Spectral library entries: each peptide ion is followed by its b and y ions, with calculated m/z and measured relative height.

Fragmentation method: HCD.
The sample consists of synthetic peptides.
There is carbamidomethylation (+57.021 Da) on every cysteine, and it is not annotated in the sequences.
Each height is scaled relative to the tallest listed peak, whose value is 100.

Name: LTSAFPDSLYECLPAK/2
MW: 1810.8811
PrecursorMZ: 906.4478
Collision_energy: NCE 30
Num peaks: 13
215.139 8 b2
315.203 15 y3
373.208 9 b4
520.277 3 b5
588.317 7 y5
646.813 18 y11²⁺
717.360 7 y6
720.347 13 y12²⁺
880.423 9 y7
1080.539 10 y9
1195.566 3 y10
1292.619 100 y11
1439.688 11 y12

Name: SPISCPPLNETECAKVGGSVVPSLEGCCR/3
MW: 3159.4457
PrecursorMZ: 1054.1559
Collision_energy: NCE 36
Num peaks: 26
175.119 15 y1
185.092 50 b2
298.176 44 b3
335.150 4 y2
385.208 18 b4
495.180 5 y3
545.239 7 b5
552.202 41 y4
642.292 3 b6
681.244 8 y5
689.316 3 y13²⁺
794.328 6 y6
881.360 9 y7
978.413 100 y8
1077.482 22 y9
1140.554 14 b22²⁺
1176.550 7 y10
1240.612 4 b24²⁺
1263.582 6 y11
1308.614 4 y24²⁺
1320.604 11 y12
1377.625 40 y13
1476.693 24 y14
1604.788 8 y15
1675.825 5 y16
1835.856 3 y17

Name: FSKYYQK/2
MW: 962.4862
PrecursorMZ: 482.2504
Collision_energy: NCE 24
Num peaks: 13
147.113 77 y1
235.108 39 b2
275.171 17 y2
363.203 16 b3
365.200 64 y5²⁺
408.716 99 y6²⁺
438.235 33 y3
526.266 18 b4
601.298 87 y4
689.329 24 b5
729.393 100 y5
816.425 99 y6
817.388 37 b6

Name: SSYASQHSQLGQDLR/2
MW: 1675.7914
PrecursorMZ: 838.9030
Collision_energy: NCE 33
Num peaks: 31
175.071 3 b2
175.119 15 y1
288.203 100 y2
338.135 17 b3
403.230 8 y3
409.172 14 b4
496.204 5 b5
527.275 18 y9²⁺
531.289 4 y4
588.310 31 y5
591.305 3 y10²⁺
624.262 3 b6
634.821 19 y11²⁺
670.339 17 y12²⁺
701.394 22 y6
751.871 17 y13²⁺
761.321 17 b7
795.387 6 y14²⁺
829.453 19 y7
848.353 9 b8
916.485 64 y8
976.412 8 b9
1053.544 58 y9
1089.496 9 b10
1181.602 14 y10
1268.634 22 y11
1274.576 3 b12
1339.671 8 y12
1389.603 18 b13
1502.687 3 b14
1502.735 3 y13

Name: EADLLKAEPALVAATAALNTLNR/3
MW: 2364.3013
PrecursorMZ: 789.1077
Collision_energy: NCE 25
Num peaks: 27
175.119 7 y1
289.162 23 y2
402.246 11 y3
487.275 5 y9²⁺
503.294 18 y4
519.777 3 b10²⁺
576.319 22 b11²⁺
617.337 64 y5
625.853 44 b12²⁺
661.372 61 b13²⁺
696.890 33 b14²⁺
730.421 71 y6
747.414 32 b15²⁺
782.933 10 b16²⁺
801.458 100 y7
818.451 30 b17²⁺
870.457 9 b8
872.495 49 y8
973.543 50 y9
982.539 10 b20²⁺
1038.547 5 b10
1044.580 24 y10
1115.617 17 y11
1151.631 21 b11
1250.699 13 b12
1321.736 5 b13
1392.773 4 b14

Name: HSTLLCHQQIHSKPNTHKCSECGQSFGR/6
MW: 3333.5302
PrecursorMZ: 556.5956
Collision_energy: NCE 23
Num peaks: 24
175.119 3 y1
190.108 3 y3²⁺
225.098 3 b2
232.140 20 y2
233.624 6 y4²⁺
297.653 2 y5²⁺
379.209 32 y3
406.179 2 y7²⁺
425.205 2 b7²⁺
439.230 4 b4
452.559 2 b11³⁺
466.241 100 y4
524.268 3 b13³⁺
552.314 3 b5
553.264 26 b9²⁺
594.299 10 y5
628.316 2 b16³⁺
651.321 11 y6
658.280 69 y11²⁺
660.632 2 y17³⁺
674.003 2 b17³⁺
678.336 3 b11²⁺
712.345 2 b6
785.899 2 b13²⁺

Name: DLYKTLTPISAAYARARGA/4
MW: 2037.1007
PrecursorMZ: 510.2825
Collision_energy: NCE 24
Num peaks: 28
201.122 24 y6³⁺
229.118 12 b2
331.846 1 y10³⁺
382.712 1 y7²⁺
392.182 1 b3
401.891 100 y12³⁺
418.230 11 y8²⁺
418.232 11 b7²⁺
435.574 6 y13³⁺
453.749 8 y9²⁺
466.758 6 b8²⁺
497.265 68 y10²⁺
523.300 2 b9²⁺
549.649 3 y16³⁺
553.807 17 y11²⁺
566.816 1 b10²⁺
602.333 97 y12²⁺
602.335 97 b11²⁺
604.004 22 y17³⁺
621.324 2 b5
650.358 1 b18³⁺
652.857 3 y13²⁺
709.399 1 y14²⁺
734.408 9 b6
759.923 3 y15²⁺
835.453 19 y8
835.456 19 b7
905.502 1 y17²⁺

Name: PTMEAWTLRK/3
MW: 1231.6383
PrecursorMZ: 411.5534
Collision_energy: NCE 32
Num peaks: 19
147.113 14 y1
199.108 21 b2
208.653 2 y3²⁺
259.176 12 y4²⁺
303.214 10 y2
330.148 8 b3
352.216 7 y5²⁺
387.735 7 y6²⁺
416.298 39 y3
452.256 10 y7²⁺
459.191 25 b4
517.346 100 y4
517.776 18 y8²⁺
530.228 20 b5
568.300 22 y9²⁺
703.425 28 y5
716.307 1 b6
774.462 26 y6
903.505 25 y7

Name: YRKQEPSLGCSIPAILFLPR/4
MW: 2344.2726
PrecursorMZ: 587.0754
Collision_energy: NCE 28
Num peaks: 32
175.119 3 y1
266.666 3 y4²⁺
272.172 14 y2
320.172 2 b2
323.208 9 y5²⁺
353.858 1 b9³⁺
379.750 3 y6²⁺
385.256 25 y3
436.212 1 b11³⁺
463.795 80 y8²⁺
473.906 2 b12³⁺
501.772 5 b8²⁺
506.257 4 b13³⁺
529.936 2 b14³⁺
530.283 8 b9²⁺
532.324 100 y4
567.631 2 b15³⁺
610.298 14 b10²⁺
645.408 60 y5
653.814 71 b11²⁺
705.368 4 b5
710.356 91 b12²⁺
758.492 23 y6
758.882 2 b13²⁺
794.401 70 b14²⁺
829.529 13 y7
850.943 40 b15²⁺
907.485 8 b16²⁺
926.582 58 y8
1002.537 2 b8
1059.558 2 b9
1419.705 1 b12